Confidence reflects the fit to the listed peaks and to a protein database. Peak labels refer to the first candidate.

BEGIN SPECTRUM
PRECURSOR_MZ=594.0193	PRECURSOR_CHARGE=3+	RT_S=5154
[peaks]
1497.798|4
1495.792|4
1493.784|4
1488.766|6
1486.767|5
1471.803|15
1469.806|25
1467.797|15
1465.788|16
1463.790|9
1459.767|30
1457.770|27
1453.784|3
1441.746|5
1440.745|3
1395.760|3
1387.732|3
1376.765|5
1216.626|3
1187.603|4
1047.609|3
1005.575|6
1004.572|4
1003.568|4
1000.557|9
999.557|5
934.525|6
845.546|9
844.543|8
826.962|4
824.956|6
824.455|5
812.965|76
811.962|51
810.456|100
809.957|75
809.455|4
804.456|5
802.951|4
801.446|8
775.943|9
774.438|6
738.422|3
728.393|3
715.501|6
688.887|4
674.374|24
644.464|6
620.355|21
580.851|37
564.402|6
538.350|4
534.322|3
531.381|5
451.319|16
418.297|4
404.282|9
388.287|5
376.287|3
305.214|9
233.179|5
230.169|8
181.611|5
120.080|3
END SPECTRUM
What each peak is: none
Putative peptide: no reliable match
Measured neutral mass: 1779.036 Da

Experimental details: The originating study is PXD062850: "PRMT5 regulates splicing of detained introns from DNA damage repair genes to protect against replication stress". The sample derives from Homo sapiens. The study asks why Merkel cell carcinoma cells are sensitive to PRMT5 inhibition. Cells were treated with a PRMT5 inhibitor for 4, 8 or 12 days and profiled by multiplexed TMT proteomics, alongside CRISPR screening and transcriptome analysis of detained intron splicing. Sample details: material: Merkel cell carcinoma cells. The protease used was trypsin. Fragmentation: HCD; instrument: Orbitrap Eclipse.